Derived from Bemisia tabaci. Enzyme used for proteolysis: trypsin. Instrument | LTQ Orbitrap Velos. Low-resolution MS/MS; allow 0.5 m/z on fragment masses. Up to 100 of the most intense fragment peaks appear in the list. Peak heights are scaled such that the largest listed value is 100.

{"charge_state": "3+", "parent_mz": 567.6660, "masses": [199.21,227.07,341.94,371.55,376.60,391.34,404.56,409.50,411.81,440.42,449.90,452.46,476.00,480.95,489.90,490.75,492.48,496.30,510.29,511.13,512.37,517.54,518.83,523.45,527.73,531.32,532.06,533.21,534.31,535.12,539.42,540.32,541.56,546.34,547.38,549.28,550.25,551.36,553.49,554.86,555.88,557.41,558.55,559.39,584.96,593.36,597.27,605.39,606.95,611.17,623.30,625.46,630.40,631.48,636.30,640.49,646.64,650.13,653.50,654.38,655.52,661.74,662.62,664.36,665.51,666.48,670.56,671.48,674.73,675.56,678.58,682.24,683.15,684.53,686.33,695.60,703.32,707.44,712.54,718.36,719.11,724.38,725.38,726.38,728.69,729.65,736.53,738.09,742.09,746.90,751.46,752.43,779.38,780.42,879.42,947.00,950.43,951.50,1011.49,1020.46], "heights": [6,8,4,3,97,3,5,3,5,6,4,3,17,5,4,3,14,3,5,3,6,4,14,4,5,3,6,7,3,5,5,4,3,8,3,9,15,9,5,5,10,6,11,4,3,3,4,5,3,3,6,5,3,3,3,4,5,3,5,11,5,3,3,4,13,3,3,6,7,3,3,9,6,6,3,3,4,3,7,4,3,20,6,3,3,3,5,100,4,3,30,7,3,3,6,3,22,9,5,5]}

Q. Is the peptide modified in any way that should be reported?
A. No, none.

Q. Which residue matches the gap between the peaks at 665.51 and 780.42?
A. The step is 114.91; aspartate (D) has residue mass 115.03 and matches it.

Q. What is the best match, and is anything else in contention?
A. LIPDIIDVAPPWPVR
ID confidence: good

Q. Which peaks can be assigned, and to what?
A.
557.41: y4
654.38: y5
751.46: y6
376.60: y6^2+
518.83: y9^2+
738.09: y13^2+
227.07: b2
665.51: b6
780.42: b7
950.43: b9
476.00: b9^2+
655.52: y5 isotope
666.48: b6 isotope
752.43: y6 isotope
951.50: b9 isotope